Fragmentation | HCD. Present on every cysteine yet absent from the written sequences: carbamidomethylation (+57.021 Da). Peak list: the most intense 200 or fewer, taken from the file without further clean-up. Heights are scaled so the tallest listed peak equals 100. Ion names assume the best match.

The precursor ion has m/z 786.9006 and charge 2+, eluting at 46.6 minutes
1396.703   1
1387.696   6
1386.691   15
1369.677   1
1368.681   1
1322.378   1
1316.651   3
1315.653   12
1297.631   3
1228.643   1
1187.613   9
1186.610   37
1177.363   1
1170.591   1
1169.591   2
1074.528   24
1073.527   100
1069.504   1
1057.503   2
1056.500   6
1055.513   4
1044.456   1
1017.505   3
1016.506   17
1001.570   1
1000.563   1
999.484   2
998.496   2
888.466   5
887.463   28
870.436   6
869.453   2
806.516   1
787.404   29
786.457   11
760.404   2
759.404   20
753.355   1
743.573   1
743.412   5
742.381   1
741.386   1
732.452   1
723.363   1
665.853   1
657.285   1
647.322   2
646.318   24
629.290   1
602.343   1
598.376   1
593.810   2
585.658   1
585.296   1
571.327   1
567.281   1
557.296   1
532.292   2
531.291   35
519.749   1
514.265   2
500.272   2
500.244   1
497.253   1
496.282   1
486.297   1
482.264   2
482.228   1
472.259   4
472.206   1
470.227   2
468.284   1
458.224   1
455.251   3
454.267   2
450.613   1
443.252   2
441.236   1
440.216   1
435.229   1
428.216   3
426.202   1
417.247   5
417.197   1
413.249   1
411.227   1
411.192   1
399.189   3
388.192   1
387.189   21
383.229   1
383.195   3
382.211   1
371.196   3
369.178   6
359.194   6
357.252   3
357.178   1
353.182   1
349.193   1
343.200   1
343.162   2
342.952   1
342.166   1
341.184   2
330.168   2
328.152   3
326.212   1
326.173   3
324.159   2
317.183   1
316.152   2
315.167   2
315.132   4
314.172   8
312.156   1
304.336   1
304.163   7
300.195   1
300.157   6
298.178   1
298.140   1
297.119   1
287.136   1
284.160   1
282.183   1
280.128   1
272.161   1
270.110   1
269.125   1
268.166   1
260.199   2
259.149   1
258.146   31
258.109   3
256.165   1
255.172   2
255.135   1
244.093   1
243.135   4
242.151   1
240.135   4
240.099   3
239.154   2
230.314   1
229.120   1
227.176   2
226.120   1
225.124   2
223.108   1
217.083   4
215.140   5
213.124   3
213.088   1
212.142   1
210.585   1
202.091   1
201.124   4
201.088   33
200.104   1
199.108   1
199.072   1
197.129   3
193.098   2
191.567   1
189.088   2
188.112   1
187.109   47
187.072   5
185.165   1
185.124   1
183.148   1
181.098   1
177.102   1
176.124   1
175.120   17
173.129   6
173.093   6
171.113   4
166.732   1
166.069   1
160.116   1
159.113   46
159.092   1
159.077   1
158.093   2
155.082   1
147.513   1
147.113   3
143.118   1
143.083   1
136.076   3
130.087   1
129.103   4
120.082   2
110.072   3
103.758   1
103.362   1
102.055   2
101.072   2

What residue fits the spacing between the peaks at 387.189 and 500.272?
The separation is 113.083, consistent with leucine or isoleucine (L/I) at residue mass 113.084.

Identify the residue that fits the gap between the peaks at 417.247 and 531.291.
The gap comes to 114.044. The residue that fits is asparagine (N), residue mass 114.043.

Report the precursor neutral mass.
M = (m/z − 1.00728) × 2 = 1571.787 Da.

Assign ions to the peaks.
- 101.072: imm. Q
- 102.055: imm. E
- 143.118: VA-28 internal
- 158.093: y1-17
- 159.077: GE-28 internal
- 159.113: a2
- 160.116: a2 isotope
- 171.113: VA internal
- 173.093: AE-28 internal
- 175.120: y1
- 176.124: y1 isotope
- 187.072: GE internal
- 187.109: b2
- 188.112: b2 isotope
- 201.088: AE internal
- 201.124: ID-28 internal
- 202.091: AE internal isotope
- 215.140: EL-28 internal
- 225.124: EL-18 internal
- 229.120: ID internal
- 240.099: EQ-18 internal
- 240.135: b3-18
- 242.151: QI internal
- 243.135: EL internal
- 258.109: EQ internal
- 258.146: b3
- 259.149: b3 isotope
- 287.136: y2-17
- 297.119: GEQ-18 internal
- 300.157: VAE internal
- 304.163: y2
- 314.172: AEL internal
- 315.132: GEQ internal
- 343.162: IDN internal
- 353.182: EQI-18 internal
- 357.178: QID internal
- 359.194: a4
- 369.178: b4-18
- 371.196: EQI internal
- 387.189: b4
- 388.192: b4 isotope
- 417.247: y3
- 428.216: LGEQ internal
- 435.229: y7-18(2+)
- 472.206: DNLQ(+0.98) internal
- 482.264: b5-18
- 500.244: y8-17(2+)
- 500.272: b5
- 514.265: y4-17
- 531.291: y4
- 532.292: y4 isotope
- 557.296: b6
- 585.296: y10-17(2+)
- 593.810: y10(2+)
- 629.290: y5-17
- 646.318: y5
- 647.322: y5 isotope
- 741.386: y6-18
- 742.381: y6-17
- 759.404: y6
- 760.404: y6 isotope
- 869.453: y7-18
- 870.436: y7-17
- 887.463: y7
- 888.466: y7 isotope
- 998.496: y8-18
- 999.484: y8-17
- 1016.506: y8
- 1017.505: y8 isotope
- 1055.513: y9-18
- 1056.500: y9-17
- 1057.503: y9-17 isotope
- 1073.527: y9
- 1074.528: y9 isotope
- 1169.591: y10-17
- 1170.591: y10-17 isotope
- 1186.610: y10
- 1187.613: y10 isotope
- 1315.653: y11
- 1316.651: y11 isotope
- 1368.681: y12-18
- 1369.677: y12-17
- 1386.691: y12
- 1387.696: y12 isotope

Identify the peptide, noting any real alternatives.
* SVAELGEQIDNLQ(+0.98)R (confidence 99%)

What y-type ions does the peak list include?
y1, y2, y3, y4, y5, y6, y7, y8, y9, y10, y11 and y12.

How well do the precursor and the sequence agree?
The m/z calculates to 786.8968, so the error is +4.8 ppm.

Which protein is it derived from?
Myosin-2 (MYH2, Q9UKX2), residues 1205 to 1218 (other genes whose proteins hold it: 5).